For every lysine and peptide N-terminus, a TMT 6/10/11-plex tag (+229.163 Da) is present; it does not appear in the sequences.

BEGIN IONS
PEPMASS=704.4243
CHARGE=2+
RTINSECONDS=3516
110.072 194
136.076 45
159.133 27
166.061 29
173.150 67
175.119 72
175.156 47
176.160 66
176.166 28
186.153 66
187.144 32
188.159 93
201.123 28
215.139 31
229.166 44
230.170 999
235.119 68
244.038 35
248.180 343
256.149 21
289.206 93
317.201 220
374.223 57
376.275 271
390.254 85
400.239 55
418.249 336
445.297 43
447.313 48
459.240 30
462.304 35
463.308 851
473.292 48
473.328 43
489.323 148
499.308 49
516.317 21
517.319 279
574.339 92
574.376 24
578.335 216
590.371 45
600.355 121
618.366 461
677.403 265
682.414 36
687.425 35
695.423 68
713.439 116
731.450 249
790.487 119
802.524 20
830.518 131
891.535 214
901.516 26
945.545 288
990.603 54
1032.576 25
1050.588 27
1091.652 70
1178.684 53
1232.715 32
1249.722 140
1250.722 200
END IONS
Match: STVTIVDSK (very high, 99%)
Modified residues: only the fixed ones
Molecular formula: C56[13C]8H112N12[15N]2O20
Monoisotopic mass: 1406.8386 Da
Bonds covered: 8 of 8
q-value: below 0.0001
Organism: Equus caballus
Residues the ladder does not order: none
Assignments:
ion	m/z
int TI-CO	187.14
int TV	201.12
int TI	215.14
whole tag	230.17
a1	289.21
b1	317.20
y1	376.28
a2	390.25
b2-H2O	400.24
b2	418.25
y2-H2O	445.30
y2	463.31
a3	489.32
b3-H2O	499.31
b3	517.32
y3	578.34
a4	590.37
b4-H2O	600.36
b4	618.37
y4	677.40
precursor-H2O^2	695.42
b5-H2O	713.44
b5	731.45
y5	790.49
a6	802.52
b6	830.52
y6	891.54
b7	945.55
y7	990.60
b8	1032.58
y8	1091.65

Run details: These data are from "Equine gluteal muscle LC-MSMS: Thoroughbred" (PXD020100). Sample origin: Equus caballus. Conditions of this sample: strain: Thoroughbred; material: gluteus medius muscle; mixed groups: 5 RER-susceptible and 5 control horses in one TMT11 multiplex. Enzyme used for proteolysis: trypsin. Tandem mass spectra were obtained on Q Exactive HF.